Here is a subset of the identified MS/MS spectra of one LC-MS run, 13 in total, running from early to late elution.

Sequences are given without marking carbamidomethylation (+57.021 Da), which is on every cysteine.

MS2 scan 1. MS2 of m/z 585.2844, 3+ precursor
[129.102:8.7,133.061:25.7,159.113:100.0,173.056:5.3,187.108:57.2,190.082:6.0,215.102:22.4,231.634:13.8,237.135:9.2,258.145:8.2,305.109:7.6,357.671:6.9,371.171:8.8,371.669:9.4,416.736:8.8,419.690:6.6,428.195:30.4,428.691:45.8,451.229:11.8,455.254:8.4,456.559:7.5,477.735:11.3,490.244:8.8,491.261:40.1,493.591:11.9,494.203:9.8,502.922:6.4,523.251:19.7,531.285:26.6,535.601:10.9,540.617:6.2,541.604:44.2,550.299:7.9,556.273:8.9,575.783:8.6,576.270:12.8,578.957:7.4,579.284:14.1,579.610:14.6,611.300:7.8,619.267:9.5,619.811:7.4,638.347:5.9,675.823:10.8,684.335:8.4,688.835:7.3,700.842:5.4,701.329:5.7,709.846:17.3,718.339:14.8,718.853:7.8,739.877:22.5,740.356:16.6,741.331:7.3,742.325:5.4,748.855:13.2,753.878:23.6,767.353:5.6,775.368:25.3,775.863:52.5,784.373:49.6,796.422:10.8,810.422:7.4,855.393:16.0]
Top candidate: SVAEEAADRHPERRM
ID confidence: very likely, 90%
Peak assignments: 159.113 -> a2+, 187.108 -> b2+, 775.863 -> y13-NH3++, 784.373 -> y13++, 491.261 -> y7++, 775.368 -> y13-H2O++, 523.251 -> y13+++, 579.610 -> parent-NH3+++, 579.284 -> parent-H2O+++, 231.634 -> y3++, 748.855 -> y12++, 675.823 -> y11-NH3++, 556.273 -> y14+++, 575.783 -> y9-NH3++, 684.335 -> y11++, 258.145 -> b3+, 611.300 -> y10-NH3++, 619.811 -> y10++

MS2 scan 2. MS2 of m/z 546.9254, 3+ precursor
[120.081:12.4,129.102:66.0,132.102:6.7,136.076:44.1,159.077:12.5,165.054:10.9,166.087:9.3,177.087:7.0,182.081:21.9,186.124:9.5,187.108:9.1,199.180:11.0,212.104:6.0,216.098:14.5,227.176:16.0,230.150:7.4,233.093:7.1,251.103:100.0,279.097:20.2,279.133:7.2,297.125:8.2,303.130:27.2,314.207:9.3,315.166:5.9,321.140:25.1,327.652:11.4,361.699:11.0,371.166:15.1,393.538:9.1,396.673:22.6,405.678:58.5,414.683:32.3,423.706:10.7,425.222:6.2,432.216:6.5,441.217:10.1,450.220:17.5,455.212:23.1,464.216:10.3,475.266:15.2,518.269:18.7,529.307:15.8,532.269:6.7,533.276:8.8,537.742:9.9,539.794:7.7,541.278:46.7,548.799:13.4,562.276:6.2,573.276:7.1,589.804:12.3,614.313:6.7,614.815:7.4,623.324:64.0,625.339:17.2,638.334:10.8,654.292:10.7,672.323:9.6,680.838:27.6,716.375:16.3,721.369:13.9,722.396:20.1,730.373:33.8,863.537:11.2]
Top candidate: DYDPNEKSKHKFM
ID confidence: very likely, 85%
Peak assignments: 251.103 -> a2+, 623.324 -> y10++, 136.076 -> imm(Y), 680.838 -> y11++, 279.097 -> b2+, 120.081 -> imm(F), 672.323 -> y11-NH3++, 297.125 -> y2+, 614.815 -> y10-NH3++, 614.313 -> y10-H2O++, 562.276 -> y4+, 425.222 -> y3+

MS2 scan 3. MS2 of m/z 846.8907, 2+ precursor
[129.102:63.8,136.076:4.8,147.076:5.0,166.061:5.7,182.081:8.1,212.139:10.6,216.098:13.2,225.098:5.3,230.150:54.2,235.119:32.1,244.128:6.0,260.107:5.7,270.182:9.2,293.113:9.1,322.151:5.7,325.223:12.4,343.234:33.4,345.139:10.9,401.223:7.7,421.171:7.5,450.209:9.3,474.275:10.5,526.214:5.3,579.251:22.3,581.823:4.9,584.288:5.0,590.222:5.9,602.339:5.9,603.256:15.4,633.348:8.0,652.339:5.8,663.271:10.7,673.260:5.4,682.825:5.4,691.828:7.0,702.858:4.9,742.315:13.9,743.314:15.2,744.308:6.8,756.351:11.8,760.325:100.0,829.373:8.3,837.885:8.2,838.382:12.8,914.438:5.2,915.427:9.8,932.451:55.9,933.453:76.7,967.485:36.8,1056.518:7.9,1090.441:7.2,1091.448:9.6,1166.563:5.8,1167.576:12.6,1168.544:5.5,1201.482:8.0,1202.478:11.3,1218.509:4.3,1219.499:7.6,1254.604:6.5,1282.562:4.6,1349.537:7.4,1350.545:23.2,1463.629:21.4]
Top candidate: TKIMQNTDPHSQEY selected as M+1
ID confidence: near certain, 99%
Peak assignments: 760.325 -> y6+, 933.453 -> b8+ isotope, 932.451 -> b8+, 230.150 -> b2+, 343.234 -> b3+, 235.119 -> internal PH, 1350.545 -> y11+ isotope, 579.251 -> internal PHSQE, 743.314 -> y6-H2O+ isotope, 742.315 -> y6-H2O+, 216.098 -> internal NT, 325.223 -> b3-H2O+, 1202.478 -> y10-NH3+ isotope, 345.139 -> internal SQE, 663.271 -> y5+, 212.139 -> b2-H2O+, 474.275 -> b4+, 915.427 -> b8-NH3+, 1091.448 -> y9+ isotope, 450.209 -> internal PHSQ, 293.113 -> y2-H2O+, 182.081 -> y1+, 1201.482 -> y10-NH3+, 421.171 -> y3-H2O+, 1349.537 -> y11+, 1090.441 -> y9+, 1166.563 -> b10+, 322.151 -> internal PHS, 260.107 -> internal MQ, 526.214 -> y4+, 225.098 -> internal HS, 914.438 -> b8-H2O+, 136.076 -> imm(Y), 1218.509 -> y10+

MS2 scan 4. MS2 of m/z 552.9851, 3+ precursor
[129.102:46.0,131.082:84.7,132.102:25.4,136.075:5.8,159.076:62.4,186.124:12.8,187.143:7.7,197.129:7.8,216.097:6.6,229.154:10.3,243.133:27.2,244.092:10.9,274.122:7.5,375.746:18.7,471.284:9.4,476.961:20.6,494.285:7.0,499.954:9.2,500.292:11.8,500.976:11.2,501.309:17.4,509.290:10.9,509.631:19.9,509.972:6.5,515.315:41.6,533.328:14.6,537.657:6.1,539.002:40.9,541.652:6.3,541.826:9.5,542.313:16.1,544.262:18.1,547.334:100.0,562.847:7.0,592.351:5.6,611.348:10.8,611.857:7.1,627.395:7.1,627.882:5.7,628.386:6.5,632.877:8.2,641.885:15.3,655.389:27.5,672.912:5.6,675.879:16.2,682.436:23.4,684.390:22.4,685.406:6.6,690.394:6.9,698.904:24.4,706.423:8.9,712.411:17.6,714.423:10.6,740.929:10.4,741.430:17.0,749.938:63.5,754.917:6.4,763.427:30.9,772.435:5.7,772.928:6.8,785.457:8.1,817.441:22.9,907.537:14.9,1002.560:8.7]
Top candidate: SAAGRVIGKGGKTVNEL
ID confidence: near certain, 99%
Peak assignments: 131.082 -> a2+, 749.938 -> y15++, 159.076 -> b2+, 763.427 -> b16++, 655.389 -> b7+, 243.133 -> y2-H2O+, 132.102 -> y1+, 698.904 -> b15++, 817.441 -> y8+, 712.411 -> b8+, 741.430 -> y15-NH3++, 542.313 -> b6+, 641.885 -> b14++, 186.124 -> internal GK, 500.292 -> y15+++, 244.092 -> internal NE, 714.423 -> y14++, 740.929 -> y15-H2O++, 541.826 -> b12++, 1002.560 -> y10+, 632.877 -> b14-H2O++, 785.457 -> y16++, 627.395 -> a7+, 690.394 -> b15-NH3++, 216.097 -> internal NE-CO, 754.917 -> b16-NH3++, 592.351 -> b13++

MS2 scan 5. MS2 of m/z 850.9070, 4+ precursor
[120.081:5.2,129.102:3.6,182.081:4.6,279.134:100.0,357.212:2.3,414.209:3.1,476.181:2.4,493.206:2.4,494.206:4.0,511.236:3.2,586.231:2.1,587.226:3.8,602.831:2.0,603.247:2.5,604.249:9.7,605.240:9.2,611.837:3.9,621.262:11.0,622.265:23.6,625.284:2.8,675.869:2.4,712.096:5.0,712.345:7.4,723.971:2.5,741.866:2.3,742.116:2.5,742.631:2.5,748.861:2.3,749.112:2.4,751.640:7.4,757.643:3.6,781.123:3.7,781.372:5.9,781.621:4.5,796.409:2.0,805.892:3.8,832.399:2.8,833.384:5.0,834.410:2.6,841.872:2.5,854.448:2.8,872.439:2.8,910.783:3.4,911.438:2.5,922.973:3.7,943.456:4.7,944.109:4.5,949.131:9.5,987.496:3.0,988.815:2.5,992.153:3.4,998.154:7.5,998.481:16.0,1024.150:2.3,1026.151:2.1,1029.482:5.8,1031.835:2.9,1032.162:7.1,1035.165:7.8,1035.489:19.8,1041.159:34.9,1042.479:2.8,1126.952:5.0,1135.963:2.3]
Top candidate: EQRPKGQGNKVQNGSVHQKDGLNDDDFEPY selected as M+1
ID confidence: very likely, 90%
Peak assignments: 279.134 -> y2+, 1041.159 -> b28+++, 998.481 -> b27+++ isotope, 949.131 -> b26+++, 998.154 -> b27+++, 120.081 -> imm(F), 182.081 -> y1+, 611.837 -> b11++, 922.973 -> b17++, 910.783 -> b25+++, 414.209 -> b3+, 854.448 -> b16++, 872.439 -> b24+++, 675.869 -> b12++, 796.409 -> b15-NH3++, 602.831 -> b11-H2O++

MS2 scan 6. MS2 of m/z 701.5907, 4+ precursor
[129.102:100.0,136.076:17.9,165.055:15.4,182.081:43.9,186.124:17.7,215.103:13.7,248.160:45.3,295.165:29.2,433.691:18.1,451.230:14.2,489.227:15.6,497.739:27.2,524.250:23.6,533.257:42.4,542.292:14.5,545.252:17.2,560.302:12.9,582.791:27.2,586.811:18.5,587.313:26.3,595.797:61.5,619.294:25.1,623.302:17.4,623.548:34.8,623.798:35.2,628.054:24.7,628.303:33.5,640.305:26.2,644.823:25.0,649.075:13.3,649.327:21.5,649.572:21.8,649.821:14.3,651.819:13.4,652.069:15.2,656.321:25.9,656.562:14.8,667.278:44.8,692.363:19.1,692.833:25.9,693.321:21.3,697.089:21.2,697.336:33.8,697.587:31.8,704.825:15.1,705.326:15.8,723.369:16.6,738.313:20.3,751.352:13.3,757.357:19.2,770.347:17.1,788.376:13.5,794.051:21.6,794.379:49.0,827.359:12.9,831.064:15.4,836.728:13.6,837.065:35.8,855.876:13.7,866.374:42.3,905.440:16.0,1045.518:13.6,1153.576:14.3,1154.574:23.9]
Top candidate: ERHEDAQKAVDEMNGKELN(deam)GKQIY
ID confidence: very likely, 90%
Peak assignments: 794.379 -> b21+++, 667.278 -> b5+, 182.081 -> y1+, 533.257 -> b9++, 866.374 -> b7+, 837.065 -> b22+++, 697.336 -> parent-NH3++++, 697.587 -> parent-NH3++++ isotope, 295.165 -> y2+, 497.739 -> b8++, 582.791 -> b10++, 640.305 -> b11++, 524.250 -> b9-H2O++, 697.089 -> parent-H2O++++, 738.313 -> b6+, 433.691 -> b7++, 136.076 -> imm(Y), 770.347 -> b13++, 723.369 -> y6+, 905.440 -> y16++, 705.326 -> b12++ isotope, 489.227 -> b8-NH3++, 704.825 -> b12++, 855.876 -> b15++, 827.359 -> b14++

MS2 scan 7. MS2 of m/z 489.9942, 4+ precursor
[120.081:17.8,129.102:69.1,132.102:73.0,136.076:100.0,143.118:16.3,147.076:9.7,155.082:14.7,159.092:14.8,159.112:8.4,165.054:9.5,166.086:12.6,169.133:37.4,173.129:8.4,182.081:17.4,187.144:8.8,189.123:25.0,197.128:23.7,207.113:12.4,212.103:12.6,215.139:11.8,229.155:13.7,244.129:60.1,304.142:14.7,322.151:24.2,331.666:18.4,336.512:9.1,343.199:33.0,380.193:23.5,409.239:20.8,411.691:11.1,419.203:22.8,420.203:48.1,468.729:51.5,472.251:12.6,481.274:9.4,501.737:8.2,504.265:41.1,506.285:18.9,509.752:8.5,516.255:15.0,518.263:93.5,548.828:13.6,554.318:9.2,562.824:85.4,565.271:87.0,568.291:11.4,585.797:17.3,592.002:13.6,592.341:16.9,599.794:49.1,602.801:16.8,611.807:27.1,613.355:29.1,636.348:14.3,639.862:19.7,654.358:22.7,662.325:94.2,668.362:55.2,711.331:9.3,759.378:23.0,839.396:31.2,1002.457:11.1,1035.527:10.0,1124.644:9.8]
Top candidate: KMQHWQPVYPPPSHPQ
ID confidence: near certain, 99%
Peak assignments: 136.076 -> imm(Y), 662.325 -> y6+, 518.263 -> b8++, 565.271 -> y5+, 244.129 -> y2+, 468.729 -> b7++, 599.794 -> b9++, 420.203 -> b6++, 169.133 -> internal PV-CO, 839.396 -> b6+, 322.151 -> internal PSH, 197.128 -> internal PV, 380.193 -> y7++, 759.378 -> y7+, 419.203 -> internal PPSH, 331.666 -> y6++, 516.255 -> internal PPPSH, 159.092 -> imm(W), 304.142 -> internal PSH-H2O, 411.691 -> b6-NH3++, 1035.527 -> b8+, 147.076 -> y1+, 509.752 -> b8-NH3++

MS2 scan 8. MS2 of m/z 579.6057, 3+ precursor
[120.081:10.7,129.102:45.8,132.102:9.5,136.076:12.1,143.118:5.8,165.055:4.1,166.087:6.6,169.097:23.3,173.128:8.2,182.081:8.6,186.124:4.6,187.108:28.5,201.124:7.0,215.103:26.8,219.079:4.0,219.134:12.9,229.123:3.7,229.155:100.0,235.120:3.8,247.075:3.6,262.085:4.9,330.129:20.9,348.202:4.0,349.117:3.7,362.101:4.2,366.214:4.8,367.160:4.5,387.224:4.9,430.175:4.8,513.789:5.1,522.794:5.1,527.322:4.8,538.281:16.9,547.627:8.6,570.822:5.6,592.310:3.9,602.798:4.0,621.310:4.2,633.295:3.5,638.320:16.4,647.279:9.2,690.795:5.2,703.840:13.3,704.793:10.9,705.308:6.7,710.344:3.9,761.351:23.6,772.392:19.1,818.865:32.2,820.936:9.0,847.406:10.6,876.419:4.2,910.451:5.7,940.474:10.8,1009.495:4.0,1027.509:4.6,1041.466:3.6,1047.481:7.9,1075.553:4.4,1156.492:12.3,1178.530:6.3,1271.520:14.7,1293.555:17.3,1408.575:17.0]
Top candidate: VDDMAEPRETPEHPL selected as M+1
ID confidence: near certain, 99%
Peak assignments: 229.155 -> y2+, 818.865 -> y14++, 187.108 -> a2+, 215.103 -> b2+, 761.351 -> y13++, 330.129 -> b3+, 538.281 -> y9++, 638.320 -> y11++, 703.840 -> y12++, 132.102 -> y1+, 366.214 -> y3+, 1075.553 -> y9+, 362.101 -> internal DDM, 602.798 -> y10++, 348.202 -> y3-H2O+, 219.079 -> internal DM-CO, 592.310 -> y5+, 710.344 -> internal PRETPE, 235.120 -> internal HP, 247.075 -> internal DM

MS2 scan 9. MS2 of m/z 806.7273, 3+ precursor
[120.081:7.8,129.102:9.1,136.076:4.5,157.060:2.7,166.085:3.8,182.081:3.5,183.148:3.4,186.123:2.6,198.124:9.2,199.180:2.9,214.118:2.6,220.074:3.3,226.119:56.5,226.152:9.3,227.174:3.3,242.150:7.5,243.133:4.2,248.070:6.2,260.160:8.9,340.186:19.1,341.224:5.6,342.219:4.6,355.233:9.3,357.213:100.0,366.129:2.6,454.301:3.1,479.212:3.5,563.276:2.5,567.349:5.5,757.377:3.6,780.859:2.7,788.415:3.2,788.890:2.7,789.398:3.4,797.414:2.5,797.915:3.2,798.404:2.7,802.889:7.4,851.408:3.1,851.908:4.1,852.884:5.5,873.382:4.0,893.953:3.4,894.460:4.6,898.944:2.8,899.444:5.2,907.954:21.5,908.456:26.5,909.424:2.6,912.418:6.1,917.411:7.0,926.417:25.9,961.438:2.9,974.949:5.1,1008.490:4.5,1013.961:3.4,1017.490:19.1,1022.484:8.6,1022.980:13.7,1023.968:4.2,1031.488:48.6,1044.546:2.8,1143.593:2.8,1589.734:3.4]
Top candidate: CSPKSSENQGTVERGSFPLPQL
ID confidence: very likely, 90%
Peak assignments: 357.213 -> y3+, 226.119 -> internal PQ, 1031.488 -> b19++, 926.417 -> b17++, 340.186 -> y3-NH3+, 1022.980 -> b19-NH3++, 198.124 -> internal PQ-CO, 260.160 -> y2+, 1022.484 -> b19-H2O++, 120.081 -> imm(F), 242.150 -> y2-H2O+, 917.411 -> b17-H2O++, 248.070 -> b2+, 852.884 -> b16++, 567.349 -> y5+, 974.949 -> b18++, 243.133 -> y2-NH3+, 220.074 -> a2+, 780.859 -> b14++

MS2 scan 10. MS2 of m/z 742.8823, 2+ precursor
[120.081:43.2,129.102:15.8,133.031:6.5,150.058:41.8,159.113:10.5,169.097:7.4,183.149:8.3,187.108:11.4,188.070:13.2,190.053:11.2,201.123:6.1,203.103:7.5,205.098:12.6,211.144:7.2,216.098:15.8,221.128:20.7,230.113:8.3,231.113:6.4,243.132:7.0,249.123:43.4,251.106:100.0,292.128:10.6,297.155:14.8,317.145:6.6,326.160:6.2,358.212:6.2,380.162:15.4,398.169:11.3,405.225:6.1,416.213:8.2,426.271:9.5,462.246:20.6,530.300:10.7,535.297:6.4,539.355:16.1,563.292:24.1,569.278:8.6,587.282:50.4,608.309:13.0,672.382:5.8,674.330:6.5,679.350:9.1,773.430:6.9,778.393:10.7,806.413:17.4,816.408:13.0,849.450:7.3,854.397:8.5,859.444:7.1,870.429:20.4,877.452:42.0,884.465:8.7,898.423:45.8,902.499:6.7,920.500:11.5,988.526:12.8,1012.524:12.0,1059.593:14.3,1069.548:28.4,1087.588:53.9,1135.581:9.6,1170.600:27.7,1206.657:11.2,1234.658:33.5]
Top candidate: VSQTGPVHAPIFTM
ID confidence: near certain, 99%
Peak assignments: 251.106 -> y2+, 1087.588 -> b11+, 249.123 -> internal FT, 120.081 -> imm(F), 877.452 -> b9+, 150.058 -> y1+, 1234.658 -> b12+, 1069.548 -> y10+, 1170.600 -> y11+, 221.128 -> internal FT-CO, 806.413 -> b8+, 216.098 -> internal SQ, 380.162 -> y3-H2O+, 297.155 -> b3-H2O+, 1059.593 -> a11+, 816.408 -> y7+, 608.309 -> y5+, 1012.524 -> y9+, 187.108 -> b2+, 1206.657 -> a12+, 159.113 -> a2+, 679.350 -> y6+, 183.149 -> internal PI-CO, 230.113 -> internal QT, 416.213 -> b4+, 169.097 -> b2-H2O+, 211.144 -> internal PI, 859.444 -> b9-H2O+, 317.145 -> internal SQT, 535.297 -> b11-H2O++, 231.113 -> internal FT-H2O, 358.212 -> internal PIF, 405.225 -> internal PVHA

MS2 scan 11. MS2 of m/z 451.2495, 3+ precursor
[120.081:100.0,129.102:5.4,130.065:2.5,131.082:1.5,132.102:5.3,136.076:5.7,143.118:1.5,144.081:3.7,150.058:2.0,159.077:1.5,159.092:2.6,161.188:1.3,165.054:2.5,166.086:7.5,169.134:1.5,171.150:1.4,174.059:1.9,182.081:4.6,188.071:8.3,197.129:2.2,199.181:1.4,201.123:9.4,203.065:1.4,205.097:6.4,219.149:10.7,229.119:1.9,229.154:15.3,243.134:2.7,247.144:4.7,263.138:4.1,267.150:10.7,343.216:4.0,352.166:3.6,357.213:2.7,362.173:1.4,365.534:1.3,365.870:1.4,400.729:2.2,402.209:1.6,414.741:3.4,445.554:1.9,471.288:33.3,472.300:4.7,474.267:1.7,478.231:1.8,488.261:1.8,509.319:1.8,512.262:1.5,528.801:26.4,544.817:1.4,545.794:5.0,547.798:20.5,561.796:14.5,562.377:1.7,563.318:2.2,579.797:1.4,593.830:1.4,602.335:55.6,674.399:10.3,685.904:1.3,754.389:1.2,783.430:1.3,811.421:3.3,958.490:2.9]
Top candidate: FFDGRFRPVPL selected as M+1
ID confidence: near certain, 99%
Peak assignments: 120.081 -> imm(F), 602.335 -> y10++, 471.288 -> y8++, 528.801 -> y9++, 229.154 -> y2+, 561.796 -> b9++, 267.150 -> a2+, 132.102 -> y1+, 197.129 -> internal PV, 512.262 -> b8++, 169.134 -> internal PV-CO

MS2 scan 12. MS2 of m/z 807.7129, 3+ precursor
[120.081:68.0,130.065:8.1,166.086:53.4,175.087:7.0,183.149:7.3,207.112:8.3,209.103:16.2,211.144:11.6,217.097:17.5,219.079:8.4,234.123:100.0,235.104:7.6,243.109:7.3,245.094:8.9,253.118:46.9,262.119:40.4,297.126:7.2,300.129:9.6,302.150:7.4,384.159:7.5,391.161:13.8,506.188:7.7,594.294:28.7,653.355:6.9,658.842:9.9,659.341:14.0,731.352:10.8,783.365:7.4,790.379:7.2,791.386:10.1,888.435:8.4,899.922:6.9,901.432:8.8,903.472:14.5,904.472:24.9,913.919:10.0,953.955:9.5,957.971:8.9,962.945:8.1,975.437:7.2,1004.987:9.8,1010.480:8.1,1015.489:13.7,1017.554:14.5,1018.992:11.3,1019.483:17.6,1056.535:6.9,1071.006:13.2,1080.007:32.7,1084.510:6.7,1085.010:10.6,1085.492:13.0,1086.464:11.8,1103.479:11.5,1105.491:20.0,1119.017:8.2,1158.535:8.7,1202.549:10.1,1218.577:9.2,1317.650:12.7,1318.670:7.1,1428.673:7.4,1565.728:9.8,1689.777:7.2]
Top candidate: NFEDLTDRNIVQEDHPIMSF selected as M+1
ID confidence: near certain, 99%
Peak assignments: 234.123 -> a2+, 120.081 -> imm(F), 166.086 -> y1+, 253.118 -> y2+, 262.119 -> b2+, 1080.007 -> y18++, 594.294 -> y5+, 1105.491 -> b9+, 391.161 -> b3+, 1015.489 -> y17++, 1071.006 -> y18-H2O++, 1317.650 -> b11+, 1086.464 -> y9-NH3+, 211.144 -> internal PI, 1103.479 -> y9+, 1018.992 -> b17++, 731.352 -> y6+, 1085.010 -> b18++ isotope, 1202.549 -> y10+, 913.919 -> b15++, 1218.577 -> b10+, 957.971 -> y16++, 245.094 -> b2-NH3+, 901.432 -> y15++, 219.079 -> internal MS, 1119.017 -> b19-H2O++, 1010.480 -> b17-NH3++, 506.188 -> b4+, 235.104 -> y2-H2O+, 384.159 -> y3+, 1428.673 -> b12-NH3+, 183.149 -> internal PI-CO, 1689.777 -> b14+, 1084.510 -> b18++

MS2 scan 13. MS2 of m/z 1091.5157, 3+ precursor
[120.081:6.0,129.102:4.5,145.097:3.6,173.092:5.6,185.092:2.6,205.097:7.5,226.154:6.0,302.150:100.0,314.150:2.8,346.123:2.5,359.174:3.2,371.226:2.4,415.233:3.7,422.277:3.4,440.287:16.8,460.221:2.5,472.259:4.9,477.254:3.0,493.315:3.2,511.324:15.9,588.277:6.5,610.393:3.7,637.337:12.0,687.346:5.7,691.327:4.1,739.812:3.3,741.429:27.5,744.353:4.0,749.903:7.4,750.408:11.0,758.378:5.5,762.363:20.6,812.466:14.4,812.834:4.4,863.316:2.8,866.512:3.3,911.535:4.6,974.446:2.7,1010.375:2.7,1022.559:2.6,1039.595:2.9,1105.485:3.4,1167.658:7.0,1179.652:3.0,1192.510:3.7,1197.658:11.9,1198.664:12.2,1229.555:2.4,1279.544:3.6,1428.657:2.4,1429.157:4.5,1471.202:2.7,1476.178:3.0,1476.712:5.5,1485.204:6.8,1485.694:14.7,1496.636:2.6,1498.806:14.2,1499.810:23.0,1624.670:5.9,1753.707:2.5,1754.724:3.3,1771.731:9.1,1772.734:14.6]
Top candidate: TASSSEKAPDMSSSEEFPSFGAQVAPKTLPW selected as M+3
ID confidence: near certain, 99%
Peak assignments: 302.150 -> y2+, 741.429 -> y6+, 1499.810 -> y14+ isotope, 762.363 -> b8+, 440.287 -> internal PKTL, 1772.734 -> b17+ isotope, 812.466 -> y7+, 1498.806 -> y14+, 750.408 -> y14++ isotope, 1771.731 -> b17+, 205.097 -> y1+, 749.903 -> y14++, 1167.658 -> y11+, 588.277 -> internal PSFGAQ, 226.154 -> internal PK, 120.081 -> imm(F), 1624.670 -> b16+, 173.092 -> b2+, 911.535 -> y8+, 812.834 -> b16++, 691.327 -> b7+, 744.353 -> b8-H2O+, 1192.510 -> b12+, 415.233 -> y3+, 1279.544 -> b13+, 145.097 -> a2+, 1105.485 -> b11+, 1754.724 -> b17-NH3+, 1476.178 -> b29-NH3++, 1039.595 -> y9+, 974.446 -> b10+, 185.092 -> internal PS, 1022.559 -> y9-NH3+, 460.221 -> internal PSFGA, 346.123 -> internal SEE, 1753.707 -> b17-H2O+

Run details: Sample origin: Homo sapiens. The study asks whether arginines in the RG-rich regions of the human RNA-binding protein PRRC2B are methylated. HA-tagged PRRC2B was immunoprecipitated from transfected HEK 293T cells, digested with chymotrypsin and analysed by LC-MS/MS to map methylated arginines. Anti-HA immunoprecipitation from HEK 293T cells; S-trap digestion with chymotrypsin, reduction and alkylation, Oasis HLB cleanup; nanoAcquity nanoLC on Q Exactive Plus, DDA Top10; Proteome Discoverer search for arginine methylation. Recorded for this sample: strain: HEK 293T; extract: chymotrypsin digest. Enzymatic digestion was performed using chymotrypsin. Acquired with HCD fragmentation.